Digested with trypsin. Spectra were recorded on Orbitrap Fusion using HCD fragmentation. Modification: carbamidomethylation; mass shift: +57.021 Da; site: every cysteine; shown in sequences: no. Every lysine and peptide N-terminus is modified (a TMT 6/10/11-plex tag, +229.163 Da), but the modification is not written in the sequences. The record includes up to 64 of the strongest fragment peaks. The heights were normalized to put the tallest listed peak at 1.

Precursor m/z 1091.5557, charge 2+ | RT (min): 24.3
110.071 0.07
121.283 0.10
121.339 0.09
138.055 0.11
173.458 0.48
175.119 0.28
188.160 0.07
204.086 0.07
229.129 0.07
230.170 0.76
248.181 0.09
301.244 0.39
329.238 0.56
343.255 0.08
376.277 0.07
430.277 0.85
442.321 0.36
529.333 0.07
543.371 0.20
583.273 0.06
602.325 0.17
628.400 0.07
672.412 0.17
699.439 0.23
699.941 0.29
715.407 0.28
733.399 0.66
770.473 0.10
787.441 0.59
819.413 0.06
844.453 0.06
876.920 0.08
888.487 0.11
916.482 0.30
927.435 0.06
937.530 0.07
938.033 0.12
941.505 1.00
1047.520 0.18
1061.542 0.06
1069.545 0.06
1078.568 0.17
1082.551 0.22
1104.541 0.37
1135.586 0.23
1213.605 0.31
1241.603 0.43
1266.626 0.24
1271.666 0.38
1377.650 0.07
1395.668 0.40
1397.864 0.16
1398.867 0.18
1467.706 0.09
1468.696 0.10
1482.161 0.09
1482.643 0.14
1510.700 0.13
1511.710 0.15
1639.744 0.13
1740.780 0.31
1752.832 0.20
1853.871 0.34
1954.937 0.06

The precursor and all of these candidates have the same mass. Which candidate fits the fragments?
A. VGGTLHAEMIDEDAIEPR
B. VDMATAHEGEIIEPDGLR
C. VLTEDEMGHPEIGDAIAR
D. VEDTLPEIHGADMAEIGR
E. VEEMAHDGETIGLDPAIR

The answer is C. Matching b and y ions: 4 for A, 4 for B, 28 for C, 7 for D and 4 for E.

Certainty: 0.99
Peak annotations: imm H at 110.071, y1 at 175.119, y2-NH3 at 229.129, tag ion at 230.170, a1 at 301.244, b1 at 329.238, y4 at 430.277, b2 at 442.321, b3 at 543.371, int(PEIGDA) at 583.273, y6 at 602.325, b4 at 672.412, y7 at 715.407, b5 at 787.441, b13²⁺ at 819.413, y8 at 844.453, b14²⁺ at 876.920, a6 at 888.487, b6 at 916.482, y17²⁺ at 927.435, y9 at 941.505, b7 at 1047.520, y10-NH3 at 1061.542, y10 at 1078.568, precursor-H2O²⁺ at 1082.551, b8 at 1104.541, y11 at 1135.586, a9 at 1213.605, b9 at 1241.603, y12 at 1266.626, y13-H2O at 1377.650, y13 at 1395.668, b11 at 1467.706, y14 at 1510.700, y14 isotope at 1511.710, y15 at 1639.744, y16 at 1740.780, b14 at 1752.832, y17 at 1853.871